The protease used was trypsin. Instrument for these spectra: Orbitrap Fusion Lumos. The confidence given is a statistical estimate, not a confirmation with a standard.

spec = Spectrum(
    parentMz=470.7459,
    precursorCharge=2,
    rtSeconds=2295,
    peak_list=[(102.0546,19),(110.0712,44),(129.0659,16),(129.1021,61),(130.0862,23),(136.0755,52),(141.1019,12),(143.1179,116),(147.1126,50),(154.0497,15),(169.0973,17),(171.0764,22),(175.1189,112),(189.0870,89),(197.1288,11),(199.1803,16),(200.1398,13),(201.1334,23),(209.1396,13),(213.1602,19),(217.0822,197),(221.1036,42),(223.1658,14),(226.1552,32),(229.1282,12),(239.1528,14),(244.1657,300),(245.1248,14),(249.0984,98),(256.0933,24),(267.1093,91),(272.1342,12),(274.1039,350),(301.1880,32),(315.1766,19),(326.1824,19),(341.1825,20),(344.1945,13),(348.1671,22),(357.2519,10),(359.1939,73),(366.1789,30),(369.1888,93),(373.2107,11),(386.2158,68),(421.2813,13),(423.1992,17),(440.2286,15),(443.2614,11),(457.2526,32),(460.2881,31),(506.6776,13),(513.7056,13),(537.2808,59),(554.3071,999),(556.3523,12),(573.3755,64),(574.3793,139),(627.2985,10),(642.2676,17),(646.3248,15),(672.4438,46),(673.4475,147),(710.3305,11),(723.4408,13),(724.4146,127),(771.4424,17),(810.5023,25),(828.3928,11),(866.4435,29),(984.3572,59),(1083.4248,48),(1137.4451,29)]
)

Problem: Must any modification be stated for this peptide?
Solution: Modifications to report: none.

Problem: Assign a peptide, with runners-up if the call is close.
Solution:
1. SEGIPAPNR - almost certain

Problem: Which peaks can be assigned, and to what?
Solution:
- imm(E), 102.0546
- int. PA-CO, 141.1019
- int. PA, 169.0973
- y1, 175.1189
- a2, 189.0870
- b2, 217.0822
- y4++, 229.1282
- b3-H2O, 256.0933
- y2-NH3, 272.1342
- b3, 274.1039
- y3-NH3, 369.1888
- y3, 386.2158
- y4-NH3, 440.2286
- y4, 457.2526
- y5-NH3, 537.2808
- y5, 554.3071
- y7, 724.4146
Further peaks fit a co-eluting peptide: EHVLVVSR (2+), giving b2 267.1093, b3 366.1789, y4 460.2881, y5 573.3755, y6 672.4438